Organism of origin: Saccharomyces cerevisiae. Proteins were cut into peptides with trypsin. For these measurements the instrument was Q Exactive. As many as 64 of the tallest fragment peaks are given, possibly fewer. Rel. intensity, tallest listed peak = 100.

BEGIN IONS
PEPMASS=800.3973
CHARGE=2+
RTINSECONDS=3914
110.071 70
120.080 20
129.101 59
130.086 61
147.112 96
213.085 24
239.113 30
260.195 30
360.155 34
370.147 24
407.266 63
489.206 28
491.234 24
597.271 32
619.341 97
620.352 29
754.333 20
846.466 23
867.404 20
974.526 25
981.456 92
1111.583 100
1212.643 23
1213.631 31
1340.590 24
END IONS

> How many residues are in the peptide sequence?
Residues: 13.

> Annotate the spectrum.
147.112 → y1
260.195 → y2
407.266 → y3
619.341 → y5
846.466 → y7
974.526 → y8
1111.583 → y9
1212.643 → y10
489.206 → b4
754.333 → b6
867.404 → b7
981.456 → b8
491.234 → b8++
597.271 → b10++
1340.590 → b11
129.101 → y1-H2O
130.086 → y1-NH3
370.147 → b3-H2O
213.085 → int(PD)
239.113 → int(HT)
360.155 → int(PDF)
110.071 → imm(H)
120.080 → imm(F)

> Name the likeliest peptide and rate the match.
YSHTHQLNPDFIK, probability 0.99

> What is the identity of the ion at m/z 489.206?
The ion at m/z 489.206 is b4, corresponding to the first 4 residues (YSHT), charge 1+.

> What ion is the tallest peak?
The peak at m/z 1111.583 belongs to y9, i.e. the last 9 residues (HQLNPDFIK), charge 1+.